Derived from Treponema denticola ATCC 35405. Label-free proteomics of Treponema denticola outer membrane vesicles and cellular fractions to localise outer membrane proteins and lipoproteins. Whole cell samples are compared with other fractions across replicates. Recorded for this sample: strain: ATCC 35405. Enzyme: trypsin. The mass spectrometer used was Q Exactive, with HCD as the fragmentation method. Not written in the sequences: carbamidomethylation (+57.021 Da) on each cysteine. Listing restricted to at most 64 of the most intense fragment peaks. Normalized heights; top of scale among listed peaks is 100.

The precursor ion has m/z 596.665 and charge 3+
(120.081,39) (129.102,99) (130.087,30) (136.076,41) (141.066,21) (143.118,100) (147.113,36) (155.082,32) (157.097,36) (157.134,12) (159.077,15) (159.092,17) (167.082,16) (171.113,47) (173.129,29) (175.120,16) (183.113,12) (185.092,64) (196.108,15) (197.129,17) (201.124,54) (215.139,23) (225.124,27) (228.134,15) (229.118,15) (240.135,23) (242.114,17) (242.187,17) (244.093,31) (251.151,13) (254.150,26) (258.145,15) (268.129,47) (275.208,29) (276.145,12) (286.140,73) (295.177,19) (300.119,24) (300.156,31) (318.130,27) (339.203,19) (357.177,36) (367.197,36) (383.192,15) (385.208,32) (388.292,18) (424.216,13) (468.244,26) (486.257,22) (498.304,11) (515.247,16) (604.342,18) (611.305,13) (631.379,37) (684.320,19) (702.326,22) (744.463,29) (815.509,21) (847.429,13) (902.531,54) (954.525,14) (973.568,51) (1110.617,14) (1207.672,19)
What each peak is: y1 (147.113), y2 (275.208), y3 (388.292), y5 (631.379), y6 (744.463), y8 (902.531), y9 (973.568), b2 (185.092), b3 (286.140), b4 (385.208), b5 (486.257), b7 (702.326), y1-H2O (129.102), y1-NH3 (130.087), b2-H2O (167.082), b3-H2O (268.129), b4-H2O (367.197), b5-H2O (468.244), b7-H2O (684.320), a2 (157.097), a3 (258.145), internal TTD-H2O (300.119), internal DIA (300.156), internal TTD (318.130), internal INE (357.177)
Likeliest peptide: (+26)-TGTVTTDIASAINELKK, 90%
Theoretical neutral mass: 1786.9676 Da; Bonds covered: 12 of 16; Neutral mass: 1786.973 Da